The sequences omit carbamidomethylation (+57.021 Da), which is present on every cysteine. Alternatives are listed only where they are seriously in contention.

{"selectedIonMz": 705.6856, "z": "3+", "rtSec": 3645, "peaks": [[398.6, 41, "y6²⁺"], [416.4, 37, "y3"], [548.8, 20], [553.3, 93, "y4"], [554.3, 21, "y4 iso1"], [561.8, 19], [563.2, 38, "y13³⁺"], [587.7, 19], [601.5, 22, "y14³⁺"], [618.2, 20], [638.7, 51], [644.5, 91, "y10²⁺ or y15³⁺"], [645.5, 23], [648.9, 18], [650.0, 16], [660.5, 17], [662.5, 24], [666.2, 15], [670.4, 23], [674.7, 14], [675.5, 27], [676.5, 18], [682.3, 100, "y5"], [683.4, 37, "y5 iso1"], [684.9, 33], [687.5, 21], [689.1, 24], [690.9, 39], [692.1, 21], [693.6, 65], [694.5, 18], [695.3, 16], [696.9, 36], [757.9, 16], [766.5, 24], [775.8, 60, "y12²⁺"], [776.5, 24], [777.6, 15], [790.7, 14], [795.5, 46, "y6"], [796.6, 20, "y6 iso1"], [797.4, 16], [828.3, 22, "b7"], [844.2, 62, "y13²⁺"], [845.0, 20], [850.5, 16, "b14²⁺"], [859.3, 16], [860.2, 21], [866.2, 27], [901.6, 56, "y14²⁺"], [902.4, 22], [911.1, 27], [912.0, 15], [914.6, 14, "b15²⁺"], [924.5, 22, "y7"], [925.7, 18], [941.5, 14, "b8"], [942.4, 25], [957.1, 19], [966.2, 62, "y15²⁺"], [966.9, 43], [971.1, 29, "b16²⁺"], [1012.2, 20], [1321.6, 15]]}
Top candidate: ALEDHFDISYELEHQIR 99%
Modifications: none
Monoisotopic mass: 2114.0069 Da
Precursor error: +13.3 ppm
Explained intensity: 48%
Cleavages seen: 13 of 16
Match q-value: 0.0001
Stretches of unproven order: A1-L2, F6-D7, S9-Y10

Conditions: Cells washed in phosphate buffer, sonicated, proteins precipitated with 2D Clean-Up kit, resuspended in urea buffer; label-free LC-MS/MS on Orbitrap Fusion. Protease for the digest: trypsin. Spectra were recorded on Orbitrap Fusion using CID fragmentation. Fragment masses are of low resolution, good to about 0.5 m/z.